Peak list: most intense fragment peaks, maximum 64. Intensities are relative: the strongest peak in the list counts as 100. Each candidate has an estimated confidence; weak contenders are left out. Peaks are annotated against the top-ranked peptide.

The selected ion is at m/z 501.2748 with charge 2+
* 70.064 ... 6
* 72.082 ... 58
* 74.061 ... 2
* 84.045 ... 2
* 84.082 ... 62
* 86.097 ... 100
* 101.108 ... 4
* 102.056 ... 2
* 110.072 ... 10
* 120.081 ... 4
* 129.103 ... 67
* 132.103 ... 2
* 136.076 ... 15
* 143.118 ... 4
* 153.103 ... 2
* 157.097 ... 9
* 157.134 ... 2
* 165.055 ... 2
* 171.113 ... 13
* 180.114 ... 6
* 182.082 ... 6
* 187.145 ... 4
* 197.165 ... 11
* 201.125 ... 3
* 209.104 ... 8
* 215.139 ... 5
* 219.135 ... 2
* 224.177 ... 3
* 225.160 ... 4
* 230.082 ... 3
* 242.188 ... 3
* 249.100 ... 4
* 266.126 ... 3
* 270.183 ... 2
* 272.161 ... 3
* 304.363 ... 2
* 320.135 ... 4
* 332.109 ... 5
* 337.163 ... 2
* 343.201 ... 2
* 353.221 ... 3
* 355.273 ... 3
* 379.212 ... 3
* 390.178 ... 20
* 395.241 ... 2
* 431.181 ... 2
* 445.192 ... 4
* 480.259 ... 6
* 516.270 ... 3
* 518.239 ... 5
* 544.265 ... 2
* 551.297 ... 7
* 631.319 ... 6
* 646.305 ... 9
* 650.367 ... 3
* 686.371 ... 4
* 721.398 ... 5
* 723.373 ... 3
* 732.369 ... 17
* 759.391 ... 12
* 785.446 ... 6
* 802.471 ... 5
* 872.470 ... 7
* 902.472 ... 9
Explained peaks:
Imm-V 72.082
Imm-T 74.061
Imm-Q-NH3 84.045
Imm-L/I 86.097
Imm-H 110.072
a2 129.103
Imm-Y 136.076
GI-CO internal 143.118
b2 157.097
GI internal 171.113
y1 182.082
IT-CO internal 187.145
HA internal 209.104
IT internal 215.139
a3 242.188
QH internal 266.126
b3 270.183
GIT internal 272.161
QHA internal 337.163
TIQ internal 343.201
b4-H2O 353.221
IQH internal 379.212
y3 390.178
TIQH internal 480.259
y4 518.239
y5 631.319
y6 732.369
b8-H2O 802.471
y8 902.472
Putative peptide: VGITIQHAY (prob. 99%)
Mods: none
Precursor mass error: +0.9 ppm
Share of listed intensity explained: 66%
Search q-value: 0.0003
Taxon: Homo sapiens
Measured neutral mass: 1000.535 Da
Residues the ladder does not order: H7-A8

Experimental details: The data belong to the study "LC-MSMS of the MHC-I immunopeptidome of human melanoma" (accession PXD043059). The sample was taken from Homo sapiens. Recorded for this sample: extract: MHC class I immunoprecipitated peptides. Undigested sample; no protease applied. MS instrument: orbitrap.